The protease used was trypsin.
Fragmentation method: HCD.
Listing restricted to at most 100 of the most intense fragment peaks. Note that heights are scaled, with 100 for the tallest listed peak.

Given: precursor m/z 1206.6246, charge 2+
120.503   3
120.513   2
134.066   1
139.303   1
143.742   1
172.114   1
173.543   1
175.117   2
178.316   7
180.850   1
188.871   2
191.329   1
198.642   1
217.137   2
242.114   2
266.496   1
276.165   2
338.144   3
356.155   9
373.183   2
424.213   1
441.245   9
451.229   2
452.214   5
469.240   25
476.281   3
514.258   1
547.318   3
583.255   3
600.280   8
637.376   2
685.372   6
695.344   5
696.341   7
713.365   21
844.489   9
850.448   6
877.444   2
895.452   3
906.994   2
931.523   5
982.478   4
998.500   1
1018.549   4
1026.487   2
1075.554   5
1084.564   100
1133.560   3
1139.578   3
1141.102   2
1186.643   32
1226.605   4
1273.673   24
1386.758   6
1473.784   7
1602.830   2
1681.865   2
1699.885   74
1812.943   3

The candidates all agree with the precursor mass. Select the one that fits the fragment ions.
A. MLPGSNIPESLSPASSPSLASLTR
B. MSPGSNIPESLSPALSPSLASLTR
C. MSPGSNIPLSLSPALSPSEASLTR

A: MLPGSNIPESLSPASSPSLASLTR.

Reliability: 0.99
Fragment annotation: y1 175.12 | a2 217.14 | internal PGS 242.11 | y2 276.17 | internal PGSN 356.16 | internal PGSNI 469.24 | y4 476.28 | y5 547.32 | b6-NH3 583.26 | b6 600.28 | y14-NH3++ 685.37 | b7-NH3 696.34 | b7 713.37 | y8 844.49 | y17++ 850.45 | y18++ 906.99 | y9 931.52 | a10 998.50 | y10 1018.55 | b10 1026.49 | y22-H2O++ 1075.55 | y22++ 1084.56 | b11 1139.58 | y23++ 1141.10 | y12 1186.64 | b12 1226.61 | y13 1273.67 | y14 1386.76 | y15 1473.78 | y16 1602.83 | y17-H2O 1681.87 | y17 1699.89